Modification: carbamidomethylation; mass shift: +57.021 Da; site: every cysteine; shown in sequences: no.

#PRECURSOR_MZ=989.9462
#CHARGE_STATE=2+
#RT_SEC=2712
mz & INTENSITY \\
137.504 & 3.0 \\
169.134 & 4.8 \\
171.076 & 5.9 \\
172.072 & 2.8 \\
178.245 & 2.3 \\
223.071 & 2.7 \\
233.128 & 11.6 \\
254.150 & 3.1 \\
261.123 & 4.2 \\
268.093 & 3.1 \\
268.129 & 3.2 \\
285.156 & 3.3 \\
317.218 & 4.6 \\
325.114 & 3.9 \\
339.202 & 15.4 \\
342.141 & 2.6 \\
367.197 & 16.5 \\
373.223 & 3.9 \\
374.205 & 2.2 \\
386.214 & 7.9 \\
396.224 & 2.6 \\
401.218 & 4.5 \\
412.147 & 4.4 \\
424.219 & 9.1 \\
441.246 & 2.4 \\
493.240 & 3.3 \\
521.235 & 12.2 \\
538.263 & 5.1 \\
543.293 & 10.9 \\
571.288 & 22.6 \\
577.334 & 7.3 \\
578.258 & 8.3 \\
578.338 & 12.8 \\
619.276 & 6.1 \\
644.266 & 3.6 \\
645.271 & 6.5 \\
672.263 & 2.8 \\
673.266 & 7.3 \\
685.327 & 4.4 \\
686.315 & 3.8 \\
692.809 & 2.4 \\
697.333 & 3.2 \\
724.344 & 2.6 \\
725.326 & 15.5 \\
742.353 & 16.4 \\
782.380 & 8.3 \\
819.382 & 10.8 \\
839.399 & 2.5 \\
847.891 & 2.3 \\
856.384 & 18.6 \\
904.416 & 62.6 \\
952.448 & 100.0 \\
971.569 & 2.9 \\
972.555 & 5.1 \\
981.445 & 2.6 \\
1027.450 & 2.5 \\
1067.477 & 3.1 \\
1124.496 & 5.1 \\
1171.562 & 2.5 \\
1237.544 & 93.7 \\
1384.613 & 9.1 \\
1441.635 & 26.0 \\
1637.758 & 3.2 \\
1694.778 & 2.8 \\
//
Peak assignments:
y4 386.21
y7 685.33
y8 782.38
y9 839.40
y10 952.45
y11 1067.48
y12 1124.50
y13 1237.54
y13^2 619.28
y14 1384.61
y14^2 692.81
y15 1441.64
y17 1637.76
y17^2 819.38
y18 1694.78
y18^2 847.89
y19^2 904.42
b2 172.07
b4 342.14
b6 538.26
b8 742.35
b11 1027.45
b3-17 268.09
b4-17 325.11
b6-17 521.24
b7-17 578.26
b8-18 724.34
b8-17 725.33
internal-P[+15.9949]G 171.08
internal-FP[+15.9949]-28 233.13
internal-GPV 254.15
internal-FP[+15.9949] 261.12
internal-P[+15.9949]GP 268.13
internal-P[+15.9949]GPV 367.20
internal-PVGF 401.22
internal-P[+15.9949]GPVG 424.22
internal-P[+15.9949]GPVGF 571.29
Call: GNP[+15.9949]GPVGFP[+15.9949]GDP[+15.9949]GPP[+15.9949]GEGGPR (75%)
Neutral mass: 1977.878 Da

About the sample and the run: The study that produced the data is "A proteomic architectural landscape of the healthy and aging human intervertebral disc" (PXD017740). Derived from Homo sapiens. Digest: trypsin. The mass spectrometer used was Orbitrap Fusion Lumos, with HCD as the fragmentation method.